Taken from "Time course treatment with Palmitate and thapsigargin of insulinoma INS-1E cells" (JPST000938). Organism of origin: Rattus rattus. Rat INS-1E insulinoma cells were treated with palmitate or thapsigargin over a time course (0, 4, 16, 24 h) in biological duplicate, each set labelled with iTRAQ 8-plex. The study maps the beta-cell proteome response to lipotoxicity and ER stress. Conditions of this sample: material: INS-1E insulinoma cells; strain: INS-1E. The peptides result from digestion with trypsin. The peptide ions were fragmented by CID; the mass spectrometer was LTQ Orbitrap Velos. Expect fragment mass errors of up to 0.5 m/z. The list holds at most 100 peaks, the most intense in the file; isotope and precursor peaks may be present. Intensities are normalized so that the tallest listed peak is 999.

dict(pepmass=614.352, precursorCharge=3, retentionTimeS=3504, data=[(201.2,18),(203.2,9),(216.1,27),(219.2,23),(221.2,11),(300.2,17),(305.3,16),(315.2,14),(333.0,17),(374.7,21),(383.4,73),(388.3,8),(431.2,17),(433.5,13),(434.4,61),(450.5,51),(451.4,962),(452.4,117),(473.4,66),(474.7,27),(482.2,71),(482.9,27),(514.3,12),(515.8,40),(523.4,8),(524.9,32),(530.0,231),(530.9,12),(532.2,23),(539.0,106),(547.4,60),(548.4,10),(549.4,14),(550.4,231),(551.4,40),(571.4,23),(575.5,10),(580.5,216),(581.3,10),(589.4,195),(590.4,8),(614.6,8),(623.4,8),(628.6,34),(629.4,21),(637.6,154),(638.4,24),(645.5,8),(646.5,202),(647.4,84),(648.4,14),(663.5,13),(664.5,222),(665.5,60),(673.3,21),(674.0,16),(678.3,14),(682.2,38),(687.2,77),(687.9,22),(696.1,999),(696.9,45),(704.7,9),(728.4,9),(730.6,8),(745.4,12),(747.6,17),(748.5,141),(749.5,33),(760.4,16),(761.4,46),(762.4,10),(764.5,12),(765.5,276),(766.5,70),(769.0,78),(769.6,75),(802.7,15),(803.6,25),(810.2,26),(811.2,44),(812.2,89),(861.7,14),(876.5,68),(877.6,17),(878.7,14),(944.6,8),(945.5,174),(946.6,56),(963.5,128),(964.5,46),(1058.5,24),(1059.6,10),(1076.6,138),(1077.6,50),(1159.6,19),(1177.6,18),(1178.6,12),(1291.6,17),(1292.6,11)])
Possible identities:
* [iTRAQ8plex]-ELVDDSITNVK[iTRAQ8plex] | 99%
Modifications: an iTRAQ 8-plex tag on the N-terminus and an iTRAQ 8-plex tag on K11
Chemical formula: C66[13C]14H137N19[15N]2O27
Observed mass: 1840.034 Da
Order not fixed by the main ion series: E1-L2, V3-D4
Peak assignments: 383.4 [y4^2], 451.4 [y1], 452.4 [y1+i], 473.4 [b6-18^2], 482.2 [b6^2], 530.0 [b7-18^2], 539.0 [b7^2], 547.4 [b2], 548.4 [b2+i], 550.4 [y2], 551.4 [y2+i], 580.5 [b8-18^2], 589.4 [b8^2 or y8-18^2], 637.6 [b9-18^2], 646.5 [b3 or b9^2], 664.5 [y3], 665.5 [y3+i], 696.1 [b10^2], 748.5 [y4-17], 749.5 [y4-17+i], 761.4 [b4], 762.4 [b4+i], 765.5 [y4], 766.5 [y4+i], 876.5 [b5], 877.6 [b5+i], 945.5 [b6-18], 946.6 [b6-18+i], 963.5 [b6], 964.5 [b6+i], 1076.6 [b7], 1077.6 [b7+i]